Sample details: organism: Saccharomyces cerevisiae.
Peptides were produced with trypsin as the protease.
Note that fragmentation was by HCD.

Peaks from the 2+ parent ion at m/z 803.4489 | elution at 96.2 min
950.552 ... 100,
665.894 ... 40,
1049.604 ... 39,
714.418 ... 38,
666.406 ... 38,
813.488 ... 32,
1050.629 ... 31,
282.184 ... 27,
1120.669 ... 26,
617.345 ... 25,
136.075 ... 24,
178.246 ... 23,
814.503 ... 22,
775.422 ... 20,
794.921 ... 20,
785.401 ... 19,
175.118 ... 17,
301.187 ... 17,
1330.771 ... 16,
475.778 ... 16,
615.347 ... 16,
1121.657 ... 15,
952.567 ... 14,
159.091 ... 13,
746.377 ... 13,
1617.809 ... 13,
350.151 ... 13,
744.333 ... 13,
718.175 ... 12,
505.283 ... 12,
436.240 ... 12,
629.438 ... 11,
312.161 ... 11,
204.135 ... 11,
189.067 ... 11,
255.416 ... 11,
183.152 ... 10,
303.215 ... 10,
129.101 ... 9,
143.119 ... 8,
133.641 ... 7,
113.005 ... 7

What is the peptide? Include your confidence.
GMSPLAVHVVNVLGGR 99%

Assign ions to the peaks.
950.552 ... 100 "y9",
665.894 ... 40 "y13(2+)",
1049.604 ... 39 "y10",
714.418 ... 38 "y7",
666.406 ... 38 "?",
813.488 ... 32 "y8",
1050.629 ... 31 "?",
282.184 ... 27 "?",
1120.669 ... 26 "y11",
617.345 ... 25 "?",
136.075 ... 24 "?",
178.246 ... 23 "?",
814.503 ... 22 "?",
775.422 ... 20 "?",
794.921 ... 20 "precursor-NH3(2+)",
785.401 ... 19 "?",
175.118 ... 17 "y1",
301.187 ... 17 "?",
1330.771 ... 16 "y13",
475.778 ... 16 "y9(2+)",
615.347 ... 16 "y6",
1121.657 ... 15 "?",
952.567 ... 14 "?",
159.091 ... 13 "?",
746.377 ... 13 "?",
1617.809 ... 13 "?",
350.151 ... 13 "?",
744.333 ... 13 "?",
718.175 ... 12 "?",
505.283 ... 12 "?",
436.240 ... 12 "?",
629.438 ... 11 "?",
312.161 ... 11 "?",
204.135 ... 11 "?",
189.067 ... 11 "b2",
255.416 ... 11 "?",
183.152 ... 10 "?",
303.215 ... 10 "?",
129.101 ... 9 "?",
143.119 ... 8 "?",
133.641 ... 7 "?",
113.005 ... 7 "?"

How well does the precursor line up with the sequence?
That is an error of +0.7 ppm, since the calculated m/z is 803.4483.

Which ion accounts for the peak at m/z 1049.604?
The ion y10 gives the peak at m/z 1049.604; it corresponds to the last 10 residues (VHVVNVLGGR), charge 1+.